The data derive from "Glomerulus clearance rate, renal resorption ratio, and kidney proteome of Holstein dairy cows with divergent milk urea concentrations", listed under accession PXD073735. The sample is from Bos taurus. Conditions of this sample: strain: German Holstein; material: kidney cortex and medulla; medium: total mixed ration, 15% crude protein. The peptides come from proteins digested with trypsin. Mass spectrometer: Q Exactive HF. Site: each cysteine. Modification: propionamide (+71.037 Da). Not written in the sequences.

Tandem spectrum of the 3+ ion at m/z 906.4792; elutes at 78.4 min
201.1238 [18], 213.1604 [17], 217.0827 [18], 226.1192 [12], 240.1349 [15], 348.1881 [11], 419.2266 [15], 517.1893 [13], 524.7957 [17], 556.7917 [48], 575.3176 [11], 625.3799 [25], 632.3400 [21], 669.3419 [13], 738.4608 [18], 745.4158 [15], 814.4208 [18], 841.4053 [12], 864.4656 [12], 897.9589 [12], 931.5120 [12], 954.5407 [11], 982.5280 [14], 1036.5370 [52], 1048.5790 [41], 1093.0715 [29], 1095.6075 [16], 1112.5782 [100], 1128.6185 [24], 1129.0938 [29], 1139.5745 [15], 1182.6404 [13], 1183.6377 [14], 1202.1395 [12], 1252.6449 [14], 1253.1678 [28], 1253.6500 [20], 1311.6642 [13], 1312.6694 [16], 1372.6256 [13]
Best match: VLTFALSEEVRPQDTVSVIGGVAGGSK with an M+1 precursor (confidence 35%)
Measured neutral mass: 2716.416 Da (M+1 peak)
Explained peaks:
201.1238 [18] ?, 213.1604 [17] b2+, 217.0827 [18] ?, 226.1192 [12] ?, 240.1349 [15] ?, 348.1881 [11] y4+, 419.2266 [15] y5+, 517.1893 [13] ?, 524.7957 [17] ?, 556.7917 [48] ?, 575.3176 [11] y7+, 625.3799 [25] ?, 632.3400 [21] y8+, 669.3419 [13] ?, 738.4608 [18] ?, 745.4158 [15] y9+, 814.4208 [18] ?, 841.4053 [12] ?, 864.4656 [12] ?, 897.9589 [12] ?, 931.5120 [12] y11+, 954.5407 [11] ?, 982.5280 [14] ?, 1036.5370 [52] y21++, 1048.5790 [41] ?, 1093.0715 [29] y22++, 1095.6075 [16] ?, 1112.5782 [100] ?, 1128.6185 [24] ?, 1129.0938 [29] ?, 1139.5745 [15] ?, 1182.6404 [13] ?, 1183.6377 [14] ?, 1202.1395 [12] y24++, 1252.6449 [14] y25++, 1253.1678 [28] ?, 1253.6500 [20] ?, 1311.6642 [13] ?, 1312.6694 [16] ?, 1372.6256 [13] ?